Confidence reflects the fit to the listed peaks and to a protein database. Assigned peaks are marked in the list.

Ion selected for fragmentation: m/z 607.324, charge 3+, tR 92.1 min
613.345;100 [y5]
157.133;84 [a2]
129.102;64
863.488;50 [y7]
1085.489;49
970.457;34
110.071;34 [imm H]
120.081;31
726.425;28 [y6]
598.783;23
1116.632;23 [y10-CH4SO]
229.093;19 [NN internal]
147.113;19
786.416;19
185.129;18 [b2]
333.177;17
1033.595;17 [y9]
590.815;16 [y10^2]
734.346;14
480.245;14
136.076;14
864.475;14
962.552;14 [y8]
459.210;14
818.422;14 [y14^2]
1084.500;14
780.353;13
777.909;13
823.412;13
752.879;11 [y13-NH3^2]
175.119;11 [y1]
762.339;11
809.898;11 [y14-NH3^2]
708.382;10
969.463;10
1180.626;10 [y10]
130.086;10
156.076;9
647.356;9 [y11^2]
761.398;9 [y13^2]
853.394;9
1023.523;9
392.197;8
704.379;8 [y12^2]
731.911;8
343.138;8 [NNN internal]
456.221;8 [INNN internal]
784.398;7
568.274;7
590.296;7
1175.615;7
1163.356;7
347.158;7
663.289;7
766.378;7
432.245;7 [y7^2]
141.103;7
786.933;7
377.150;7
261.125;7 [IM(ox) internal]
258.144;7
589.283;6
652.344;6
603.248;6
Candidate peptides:
1) AINNNIM(ox)AVHIPNNLR - very high, 99%
Modifications: oxidation on M7
Elemental formula: C77H130N26O23S
Source protein: Ribosome assembly protein RSM22, mitochondrial (RSM22, P36056)
Species: Saccharomyces cerevisiae
Precursor neutral mass: 1818.950 Da
Order not shown by the fragments: A1-I2, P12-L15
Probably mixed in: KDFDNLFGEK, 2+, precursor 606.80. Ions: 147.11 y1, 333.18 y3, 480.25 y4, 969.46 y8, 1084.50 y9

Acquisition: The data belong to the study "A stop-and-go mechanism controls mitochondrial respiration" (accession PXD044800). This sample is of Saccharomyces cerevisiae origin. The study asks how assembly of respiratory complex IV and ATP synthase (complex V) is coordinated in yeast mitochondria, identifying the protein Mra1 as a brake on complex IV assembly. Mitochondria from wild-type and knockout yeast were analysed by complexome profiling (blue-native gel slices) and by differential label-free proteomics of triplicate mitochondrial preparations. Recorded for this sample: material: mitochondria. The digest was prepared with trypsin. MS instrument: Orbitrap Exploris 480.